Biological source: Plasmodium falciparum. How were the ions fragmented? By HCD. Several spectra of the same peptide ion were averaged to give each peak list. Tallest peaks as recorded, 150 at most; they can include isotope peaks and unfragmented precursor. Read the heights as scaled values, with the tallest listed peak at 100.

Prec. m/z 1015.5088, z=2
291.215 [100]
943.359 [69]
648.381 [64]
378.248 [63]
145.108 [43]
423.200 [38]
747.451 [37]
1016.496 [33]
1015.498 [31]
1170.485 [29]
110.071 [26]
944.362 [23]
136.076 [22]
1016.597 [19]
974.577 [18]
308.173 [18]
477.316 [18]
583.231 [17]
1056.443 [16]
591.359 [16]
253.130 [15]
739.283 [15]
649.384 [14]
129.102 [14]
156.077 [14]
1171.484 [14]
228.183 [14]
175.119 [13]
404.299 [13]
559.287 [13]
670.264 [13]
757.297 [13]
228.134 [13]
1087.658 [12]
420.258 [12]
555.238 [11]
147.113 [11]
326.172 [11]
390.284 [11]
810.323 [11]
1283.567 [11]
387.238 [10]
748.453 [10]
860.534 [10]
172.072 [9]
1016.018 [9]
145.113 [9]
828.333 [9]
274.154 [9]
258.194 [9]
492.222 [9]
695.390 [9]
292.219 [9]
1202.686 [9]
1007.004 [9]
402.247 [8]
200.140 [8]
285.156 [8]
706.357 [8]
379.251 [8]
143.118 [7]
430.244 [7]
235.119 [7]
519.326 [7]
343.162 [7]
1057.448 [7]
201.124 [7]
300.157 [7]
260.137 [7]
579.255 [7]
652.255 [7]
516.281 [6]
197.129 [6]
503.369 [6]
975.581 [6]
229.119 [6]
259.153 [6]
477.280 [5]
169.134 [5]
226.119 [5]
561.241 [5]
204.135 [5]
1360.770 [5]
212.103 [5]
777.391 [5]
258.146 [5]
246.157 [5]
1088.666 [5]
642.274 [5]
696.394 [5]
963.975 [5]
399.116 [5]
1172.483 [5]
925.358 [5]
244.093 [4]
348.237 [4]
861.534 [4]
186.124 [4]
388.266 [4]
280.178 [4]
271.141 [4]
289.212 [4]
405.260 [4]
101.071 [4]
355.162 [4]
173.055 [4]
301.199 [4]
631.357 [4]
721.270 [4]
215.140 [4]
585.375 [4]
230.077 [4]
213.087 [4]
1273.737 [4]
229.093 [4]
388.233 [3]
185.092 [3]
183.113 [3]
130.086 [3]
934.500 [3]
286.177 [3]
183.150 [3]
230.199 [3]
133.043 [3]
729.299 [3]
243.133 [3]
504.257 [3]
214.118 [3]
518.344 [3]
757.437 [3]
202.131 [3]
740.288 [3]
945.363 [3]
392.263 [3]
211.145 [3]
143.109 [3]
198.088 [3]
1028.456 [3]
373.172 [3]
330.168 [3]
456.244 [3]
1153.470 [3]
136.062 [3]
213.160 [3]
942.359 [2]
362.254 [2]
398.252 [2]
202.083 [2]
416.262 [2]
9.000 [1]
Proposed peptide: [iTRAQ4plex]-YDC[Carbamidomethyl]SSADINIVGNVSK[iTRAQ4plex] (prob. 99%)
Formula: C80[13C]6H140N22[15N]2O30S | Bonds covered: 15 of 15 | Order taken from the database: none
Fragment annotation: 133.043 (imm. C(cam)), 136.076 (imm. Y), 145.108 (cleaved tag), 172.072 (int. GN), 186.124 (int. NV-CO), 200.140 (int. IN-CO), 201.124 (int. DI-CO), 213.160 (int. IV), 214.118 (int. NV), 228.134 (int. IN), 229.119 (int. DI), 271.141 (int. VGN), 280.178 (a_1), 291.215 (y_1), 292.219 (y_1 isotope), 300.157 (int. ADI), 308.173 (b_1), 343.162 (int. DIN), 378.248 (y_2), 379.251 (y_2 isotope), 423.200 (b_2), 456.244 (int. DINI), 477.316 (y_3), 555.238 (a_3), 583.231 (b_3), 591.359 (y_4), 631.357 (y_5-NH3), 642.274 (a_4), 648.381 (y_5), 649.384 (y_5 isotope), 652.255 (b_4-H2O), 670.264 (b_4), 729.299 (a_5), 739.283 (b_5-H2O), 740.288 (b_5-H2O isotope), 747.451 (y_6), 748.453 (y_6 isotope), 757.297 (b_5), 810.323 (b_6-H2O), 828.333 (b_6), 860.534 (y_7), 861.534 (y_7 isotope), 925.358 (b_7-H2O), 943.359 (b_7), 944.362 (b_7 isotope), 945.363 (b_7 2nd isotope), 974.577 (y_8), 975.581 (y_8 isotope), 1007.004 (precursor-NH3^2+), 1015.498 (precursor^2+), 1028.456 (a_8), 1056.443 (b_8), 1057.448 (b_8 isotope), 1087.658 (y_9), 1088.666 (y_9 isotope), 1153.470 (b_9-NH3), 1170.485 (b_9), 1171.484 (b_9 isotope), 1172.483 (b_9 2nd isotope), 1202.686 (y_10), 1283.567 (b_10), 1360.770 (y_12)